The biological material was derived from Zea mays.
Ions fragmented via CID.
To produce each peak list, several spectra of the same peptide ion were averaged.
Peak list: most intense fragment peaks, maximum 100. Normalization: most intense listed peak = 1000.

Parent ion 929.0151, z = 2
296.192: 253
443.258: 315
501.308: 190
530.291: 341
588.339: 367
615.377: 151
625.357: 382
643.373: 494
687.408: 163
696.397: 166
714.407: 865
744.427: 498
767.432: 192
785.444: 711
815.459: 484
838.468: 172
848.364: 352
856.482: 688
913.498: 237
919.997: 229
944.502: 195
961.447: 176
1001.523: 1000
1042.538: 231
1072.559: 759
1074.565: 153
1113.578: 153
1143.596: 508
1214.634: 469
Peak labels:
- 296.192: b_3
- 443.258: b_4
- 501.308: y_4
- 530.291: b_5
- 588.339: y_5
- 615.377: a_6
- 625.357: b_6-18
- 643.373: b_6
- 687.408: y_6
- 696.397: b_7-18
- 714.407: b_7
- 744.427: y_7
- 767.432: b_8-18
- 785.444: b_8
- 815.459: y_8
- 838.468: b_9-18
- 856.482: b_9
- 913.498: b_10
- 919.997: precursor-18^2
- 944.502: y_9
- 1001.523: y_10
- 1042.538: b_11
- 1072.559: y_11
- 1113.578: b_12
- 1143.596: y_12
- 1214.634: y_13
Peptide call: PVVFSLAAAGEAGVSNVLR
Confidence: 99%
Elemental formula: C83H137N23O25 | Protein: Glycolate oxidase 1 (GO1, A0A3L6E0R4) | Protein positions: 311-329 | Species: Zea mays